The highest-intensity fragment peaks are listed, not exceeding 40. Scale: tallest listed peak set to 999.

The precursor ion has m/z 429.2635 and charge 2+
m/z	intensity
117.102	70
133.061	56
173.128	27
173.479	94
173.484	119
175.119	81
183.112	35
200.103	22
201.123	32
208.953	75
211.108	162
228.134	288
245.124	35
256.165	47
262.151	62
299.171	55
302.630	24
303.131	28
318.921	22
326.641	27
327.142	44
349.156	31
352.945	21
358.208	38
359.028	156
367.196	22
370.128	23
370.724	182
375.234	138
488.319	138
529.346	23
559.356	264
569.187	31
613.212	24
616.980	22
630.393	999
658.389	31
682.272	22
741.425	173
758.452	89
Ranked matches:
* VQAALLSR (0.99)
Mods: none
Chemical formula: C37H68N12O11
Monoisotopic mass: 856.5131 Da
Precursor mass error: -0.7 ppm
Backbone bonds with an ion: 7 of 7
Order not shown by the fragments: none
Peak annotations:
mz,ion
630.393,y6
228.134,b2
559.356,y5
370.724,y7-H2O++
741.425,y7-NH3
211.108,b2-NH3
488.319,y4
375.234,y3
758.452,y7
175.119,y1
262.151,y2
299.171,b3
256.165,int(AAL)
358.208,y3-NH3
183.112,int(LS-H2O)
245.124,y2-NH3
201.123,int(LS)
173.128,int(LS-CO)
200.103,int(QA)

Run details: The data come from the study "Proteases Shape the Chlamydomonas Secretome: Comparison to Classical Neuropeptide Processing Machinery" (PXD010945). The sample analysed here came from Chlamydomonas reinhardtii. Peptides were produced with trypsin as the protease. Acquisition: HCD on Orbitrap Fusion.